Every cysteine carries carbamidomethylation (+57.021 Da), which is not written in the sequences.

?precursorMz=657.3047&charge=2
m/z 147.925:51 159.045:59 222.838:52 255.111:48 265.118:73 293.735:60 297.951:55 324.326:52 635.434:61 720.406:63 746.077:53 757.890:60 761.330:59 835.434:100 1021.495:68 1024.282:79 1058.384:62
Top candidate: EYGEDGDFLLR (good)
Modified residues: none | Theoretical neutral mass: 1312.5935 Da | Backbone bonds with an ion: 3 of 10 | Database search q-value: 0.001 | Protein: Tyrosine-protein phosphatase non-receptor type ptp-2 (ptp-2, G5EC24) | Protein positions: 26-36
Peak annotations: 265.118 a2; 720.406 y6; 835.434 y7; 1021.495 y9

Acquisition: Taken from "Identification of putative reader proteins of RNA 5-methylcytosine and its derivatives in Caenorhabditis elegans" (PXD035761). The sample was taken from Caenorhabditis elegans. The sample: material: whole worm lysate, RNA bait pulldown; time: gravid adult; medium: NGM plates with E. coli HB101. Digestion was done with trypsin. The instrument was Q Exactive. Fragments with a clear isotope pattern were recalculated as singly charged ions.